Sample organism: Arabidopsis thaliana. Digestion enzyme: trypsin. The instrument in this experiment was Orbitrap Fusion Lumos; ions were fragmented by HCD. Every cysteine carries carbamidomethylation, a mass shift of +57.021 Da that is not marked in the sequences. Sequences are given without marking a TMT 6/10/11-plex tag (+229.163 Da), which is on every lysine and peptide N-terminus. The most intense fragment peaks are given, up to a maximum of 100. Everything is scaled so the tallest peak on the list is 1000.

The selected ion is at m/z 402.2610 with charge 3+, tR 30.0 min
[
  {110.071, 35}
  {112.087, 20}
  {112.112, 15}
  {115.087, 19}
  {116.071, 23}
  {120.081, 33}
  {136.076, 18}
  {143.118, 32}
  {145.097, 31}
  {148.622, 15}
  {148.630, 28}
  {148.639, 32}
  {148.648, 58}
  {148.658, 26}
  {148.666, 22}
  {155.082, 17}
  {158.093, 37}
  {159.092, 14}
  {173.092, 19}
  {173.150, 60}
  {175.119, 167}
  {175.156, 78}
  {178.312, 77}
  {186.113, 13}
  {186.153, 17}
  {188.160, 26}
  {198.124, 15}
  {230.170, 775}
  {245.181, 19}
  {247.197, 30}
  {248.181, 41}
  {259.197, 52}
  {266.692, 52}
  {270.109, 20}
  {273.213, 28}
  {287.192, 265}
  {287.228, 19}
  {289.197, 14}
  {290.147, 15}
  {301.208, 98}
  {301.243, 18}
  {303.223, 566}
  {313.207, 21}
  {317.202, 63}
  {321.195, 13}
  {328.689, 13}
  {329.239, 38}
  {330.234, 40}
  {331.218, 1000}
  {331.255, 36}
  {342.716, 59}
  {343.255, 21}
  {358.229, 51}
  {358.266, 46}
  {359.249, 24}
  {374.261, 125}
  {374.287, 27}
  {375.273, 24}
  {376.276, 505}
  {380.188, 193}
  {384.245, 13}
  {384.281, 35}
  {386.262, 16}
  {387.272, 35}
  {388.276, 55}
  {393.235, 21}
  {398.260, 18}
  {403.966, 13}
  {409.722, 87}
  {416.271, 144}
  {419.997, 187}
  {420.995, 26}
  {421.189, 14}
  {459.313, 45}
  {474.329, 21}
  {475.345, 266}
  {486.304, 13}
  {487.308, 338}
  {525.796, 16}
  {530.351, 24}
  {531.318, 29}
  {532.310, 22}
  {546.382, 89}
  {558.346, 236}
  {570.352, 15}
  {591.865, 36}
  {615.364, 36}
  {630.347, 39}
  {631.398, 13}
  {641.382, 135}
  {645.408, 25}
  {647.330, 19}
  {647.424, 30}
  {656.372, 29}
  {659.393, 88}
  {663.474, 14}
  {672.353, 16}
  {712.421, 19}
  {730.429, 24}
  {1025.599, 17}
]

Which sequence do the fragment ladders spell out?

Precursor m/z 402.2610, charge 3+, neutral mass 1203.761 Da.

Take water plus a proton (19.018) as the start and read the y series from the C-terminus:
y1 376.276: +357.258 = K(+229.16)
y2 475.345: +99.069 = V
y3 546.382: +71.037 = A
y4 647.424: +101.042 = T
Remainder from the last y ion to MH+: 557.34 = a stretch that the mass alone does not identify

With a proton (1.007) as the starting point, the b ladder from the N-terminus reads:
b1 317.202: +316.195 = S with the terminal +229.16
b2 416.271: +99.069 = V
b3 487.308: +71.037 = A
b4 558.346: +71.038 = A
b5 659.393: +101.047 = T
b6 730.429: +71.036 = A
Last b ion to MH+ minus water: 456.33 = a gap that could be K(+229.16) + V

Match: SVAATAVK, calculated mass 1203.759 Da.

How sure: 99%
Ions assigned:
376.276  y1
475.345  y2
546.382  y3
647.424  y4
317.202  b1
416.271  b2
487.308  b3
558.346  b4
659.393  b5
730.429  b6
358.266  y1-H2O
359.249  y1-NH3
398.260  b2-H2O
641.382  b5-H2O
712.421  b6-H2O
388.276  a2
459.313  a3
530.351  a4
631.398  a5
230.170  intact tag